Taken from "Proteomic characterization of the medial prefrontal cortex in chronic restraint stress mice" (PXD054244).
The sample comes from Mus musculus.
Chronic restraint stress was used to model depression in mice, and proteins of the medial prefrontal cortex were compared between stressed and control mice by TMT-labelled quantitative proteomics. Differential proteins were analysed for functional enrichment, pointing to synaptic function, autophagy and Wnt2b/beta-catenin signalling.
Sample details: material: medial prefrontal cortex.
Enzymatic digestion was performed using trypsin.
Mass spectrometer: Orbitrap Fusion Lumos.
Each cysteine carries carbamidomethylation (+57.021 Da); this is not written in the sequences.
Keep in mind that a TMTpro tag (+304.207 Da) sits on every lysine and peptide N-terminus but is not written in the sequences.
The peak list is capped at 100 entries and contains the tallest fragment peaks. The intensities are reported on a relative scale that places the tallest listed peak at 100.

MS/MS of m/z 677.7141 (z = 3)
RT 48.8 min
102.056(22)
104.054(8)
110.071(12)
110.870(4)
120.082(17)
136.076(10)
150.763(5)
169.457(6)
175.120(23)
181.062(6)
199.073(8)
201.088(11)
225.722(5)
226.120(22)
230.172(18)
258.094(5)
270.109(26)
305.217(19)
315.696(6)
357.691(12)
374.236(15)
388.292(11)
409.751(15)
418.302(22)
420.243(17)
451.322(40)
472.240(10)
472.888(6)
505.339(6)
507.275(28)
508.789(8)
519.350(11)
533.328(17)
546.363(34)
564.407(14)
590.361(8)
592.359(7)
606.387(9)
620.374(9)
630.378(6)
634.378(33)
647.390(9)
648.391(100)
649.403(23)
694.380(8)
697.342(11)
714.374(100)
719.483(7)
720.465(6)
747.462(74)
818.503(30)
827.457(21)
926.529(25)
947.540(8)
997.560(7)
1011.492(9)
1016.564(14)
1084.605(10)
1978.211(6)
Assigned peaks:
102.056 imm(E)
175.120 y1
201.088 AE internal
226.120 PQ internal
305.217 whole tag
357.691 y5++
418.302 b1
519.350 b2
630.378 b3-H2O
648.391 b3
697.342 y5-NH3
714.374 y5
747.462 b4
818.503 b5
827.457 y6
926.529 y7
947.540 b6
997.560 y8
1016.564 b7-H2O
1084.605 y9
Assignment: LTEVAESAVIPQWQR
Conf.: firm
Modifications: only the fixed ones | Molecular formula: C85[13C]7H148N22[15N]2O27 | Calculated mass: 2030.1121 Da | Error: +4.1 ppm | Matched intensity: 53% | Bonds covered: 11 of 14 | From protein: Alanine--tRNA ligase, mitochondrial (Aars2, Q14CH7) | Precursor neutral mass: 2030.120 Da